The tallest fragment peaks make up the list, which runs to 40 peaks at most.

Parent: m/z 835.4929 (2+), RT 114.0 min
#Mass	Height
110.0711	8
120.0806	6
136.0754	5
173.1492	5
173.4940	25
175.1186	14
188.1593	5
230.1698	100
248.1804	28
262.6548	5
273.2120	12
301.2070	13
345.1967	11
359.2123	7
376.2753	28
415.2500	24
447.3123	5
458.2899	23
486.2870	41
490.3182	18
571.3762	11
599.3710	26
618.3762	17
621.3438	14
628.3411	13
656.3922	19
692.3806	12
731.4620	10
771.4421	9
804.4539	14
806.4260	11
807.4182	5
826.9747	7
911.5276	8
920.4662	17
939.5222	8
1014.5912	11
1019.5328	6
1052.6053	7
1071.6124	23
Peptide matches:
1) (tmt)-ANAIGPWIQNK(tmt) | 99%
Mods: a TMT 6/10/11-plex tag on the N-terminus and a TMT 6/10/11-plex tag on K11 | Chemical formula: C71[13C]8H126N18[15N]2O19 | Calculated monoisotopic mass: 1668.9717 Da | Explained intensity: 64% | Cleavages seen: 9 of 10 | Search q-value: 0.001 | Protein: Actinin alpha 2 (ACTN2, A0A8D1QD64) | Observed mass: 1668.971 Da | Specificity: one end was not made by the enzyme | Residues whose order the peaks leave open: P6-W7
Peak annotations:
ion	m/z
intact tag	230.1698
a1	273.2120
b1	301.2070
y1	376.2753
b2	415.2500
a3	458.2899
b3	486.2870
y2	490.3182
a4	571.3762
b4	599.3710
y3	618.3762
b5	656.3922
y4	731.4620
parent-NH3^2	826.9747
a7	911.5276
b7	939.5222
y6	1014.5912
b8	1052.6053
y7	1071.6124

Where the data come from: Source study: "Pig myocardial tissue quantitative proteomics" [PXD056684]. This sample is of Sus scrofa domesticus origin. Conditions of this sample: strain: Large White; material: myocardial tissue. Digestion of the proteins employed trypsin. The measurements used Orbitrap Fusion as the mass spectrometer and HCD for fragmentation.